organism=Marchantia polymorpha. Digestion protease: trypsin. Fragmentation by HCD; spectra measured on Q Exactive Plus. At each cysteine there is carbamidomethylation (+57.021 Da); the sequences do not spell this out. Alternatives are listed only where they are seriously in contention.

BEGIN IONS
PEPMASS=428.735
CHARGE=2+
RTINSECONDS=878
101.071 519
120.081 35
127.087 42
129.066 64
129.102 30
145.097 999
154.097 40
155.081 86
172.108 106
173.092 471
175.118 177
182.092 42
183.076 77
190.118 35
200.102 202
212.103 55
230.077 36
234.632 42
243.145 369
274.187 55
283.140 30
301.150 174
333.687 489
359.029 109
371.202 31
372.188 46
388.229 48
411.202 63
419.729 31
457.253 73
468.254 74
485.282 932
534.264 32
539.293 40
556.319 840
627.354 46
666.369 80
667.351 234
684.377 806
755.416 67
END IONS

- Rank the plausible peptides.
  - TAQAPNVR (99%)

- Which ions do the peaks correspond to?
    175.118 y1
  274.187 y2
  388.229 y3
  485.282 y4
  243.145 y4 2+
  556.319 y5
  684.377 y6
  755.416 y7
  173.092 b2
  301.150 b3
  372.188 b4
  371.202 y3-NH3
  468.254 y4-NH3
  234.632 y4-NH3 2+
  539.293 y5-NH3
  667.351 y6-NH3
  155.081 b2-H2O
  283.140 b3-H2O
  145.097 a2
  419.729 p-H2O 2+
  172.108 int AQ-CO
  200.102 int AQ
  212.103 int PN
  101.071 imm. Q